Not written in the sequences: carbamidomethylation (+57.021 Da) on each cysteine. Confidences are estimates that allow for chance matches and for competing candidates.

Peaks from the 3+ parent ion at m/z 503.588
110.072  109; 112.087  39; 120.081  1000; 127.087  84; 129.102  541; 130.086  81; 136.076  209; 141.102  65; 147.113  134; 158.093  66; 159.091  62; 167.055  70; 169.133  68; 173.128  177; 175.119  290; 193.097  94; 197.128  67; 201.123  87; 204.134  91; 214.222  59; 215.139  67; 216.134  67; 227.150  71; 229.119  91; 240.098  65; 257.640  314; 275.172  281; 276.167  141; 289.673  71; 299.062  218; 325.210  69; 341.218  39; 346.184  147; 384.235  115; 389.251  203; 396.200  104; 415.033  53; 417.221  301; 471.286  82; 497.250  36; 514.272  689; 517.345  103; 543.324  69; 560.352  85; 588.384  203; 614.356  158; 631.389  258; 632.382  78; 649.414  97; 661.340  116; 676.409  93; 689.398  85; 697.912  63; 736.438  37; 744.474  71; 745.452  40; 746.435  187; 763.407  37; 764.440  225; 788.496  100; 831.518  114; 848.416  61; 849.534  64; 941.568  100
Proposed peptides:
1) SKLDQFEFPAGNR (prob. 0.99)
Modifications: none | Monoisotopic mass: 1507.7419 Da | Species: Dreissena polymorpha | Neutral mass: 1507.742 Da | Residues whose order the peaks leave open: S1-K2, L3-E7, G11-N12
Matched peaks:
112.087,Imm-R-NH3
120.081,Imm-F
158.093,y1-NH3
175.119,y1
216.134,b2
257.640,y5²⁺
346.184,y3
417.221,y4
497.250,y5-NH3
514.272,y5
661.340,y6
848.416,b7

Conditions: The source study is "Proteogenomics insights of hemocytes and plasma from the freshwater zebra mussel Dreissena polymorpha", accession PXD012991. Origin (species): Dreissena polymorpha. Digestion of the proteins employed trypsin. Acquisition instrument: Q Exactive.